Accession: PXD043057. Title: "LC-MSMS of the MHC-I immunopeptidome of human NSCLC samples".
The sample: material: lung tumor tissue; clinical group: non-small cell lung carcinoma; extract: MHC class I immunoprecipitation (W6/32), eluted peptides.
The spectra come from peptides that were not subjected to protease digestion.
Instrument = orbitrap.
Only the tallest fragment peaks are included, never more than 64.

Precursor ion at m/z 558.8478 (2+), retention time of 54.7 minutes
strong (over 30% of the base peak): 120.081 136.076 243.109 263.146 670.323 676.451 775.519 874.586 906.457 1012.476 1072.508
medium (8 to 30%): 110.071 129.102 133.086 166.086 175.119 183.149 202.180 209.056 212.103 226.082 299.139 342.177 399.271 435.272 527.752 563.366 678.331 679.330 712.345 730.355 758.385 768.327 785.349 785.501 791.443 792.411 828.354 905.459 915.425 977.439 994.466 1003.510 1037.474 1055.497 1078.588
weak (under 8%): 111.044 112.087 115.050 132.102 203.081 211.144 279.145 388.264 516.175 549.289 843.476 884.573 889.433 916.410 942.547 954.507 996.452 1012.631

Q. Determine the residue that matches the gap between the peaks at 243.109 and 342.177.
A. Subtraction gives 99.068, which matches the residue mass of valine (V) (99.068).

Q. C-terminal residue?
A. Phenylalanine, written F.

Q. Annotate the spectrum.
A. imm(R-NH3) = 112.087 | imm(F) = 120.081 | y1 = 166.086 | b2-NH3 = 226.082 | b2 = 243.109 | b3 = 342.177 | y6²⁺ = 388.264 | y3 = 435.272 | y4 = 563.366 | y5 = 676.451 | y6 = 775.519 | y7 = 874.586

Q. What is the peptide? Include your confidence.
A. NQVVLKRLF (very high)

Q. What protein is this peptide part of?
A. Large ribosomal subunit protein eL18 (RPL18, Q07020), residues 44 to 52.

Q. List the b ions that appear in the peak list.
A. b2 and b3.

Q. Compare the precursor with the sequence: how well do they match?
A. A theoretical m/z of 558.8480 puts the error at -0.4 ppm.